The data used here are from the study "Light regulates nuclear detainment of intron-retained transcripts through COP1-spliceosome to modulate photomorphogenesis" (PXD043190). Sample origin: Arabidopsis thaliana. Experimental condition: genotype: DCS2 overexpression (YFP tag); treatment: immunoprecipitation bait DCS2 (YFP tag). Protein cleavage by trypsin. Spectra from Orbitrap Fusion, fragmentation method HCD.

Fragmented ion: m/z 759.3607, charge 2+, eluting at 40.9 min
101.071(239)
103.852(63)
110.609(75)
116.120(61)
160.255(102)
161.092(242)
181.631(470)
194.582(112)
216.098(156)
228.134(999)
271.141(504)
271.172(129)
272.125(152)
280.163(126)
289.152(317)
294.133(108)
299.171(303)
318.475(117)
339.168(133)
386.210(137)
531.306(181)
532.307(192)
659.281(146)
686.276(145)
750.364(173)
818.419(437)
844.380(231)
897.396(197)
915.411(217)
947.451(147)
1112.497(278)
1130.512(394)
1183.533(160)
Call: GGLASGQGTDASQVQAA (confidence 0.99)
Monoisotopic mass: 1516.7118 Da
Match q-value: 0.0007
Neutral mass: 1516.707 Da
Cleavage: one end was not made by the enzyme
Stretches of unproven order: G1-L3, G6-Q7, G8-D10, S12-Q13
Annotated peaks:
101.071(239) imm. Q
103.852(63) unassigned
110.609(75) unassigned
116.120(61) unassigned
160.255(102) unassigned
161.092(242) y2
181.631(470) unassigned
194.582(112) unassigned
216.098(156) internal SQ
228.134(999) b3
271.141(504) y3-18
271.172(129) unassigned
272.125(152) y3-17
280.163(126) unassigned
289.152(317) y3
294.133(108) unassigned
299.171(303) b4
318.475(117) unassigned
339.168(133) unassigned
386.210(137) b5
531.306(181) unassigned
532.307(192) unassigned
659.281(146) unassigned
686.276(145) unassigned
750.364(173) p-18^2+
818.419(437) unassigned
844.380(231) b10
897.396(197) b11-18
915.411(217) b11
947.451(147) y10
1112.497(278) b13-18
1130.512(394) b13
1183.533(160) unassigned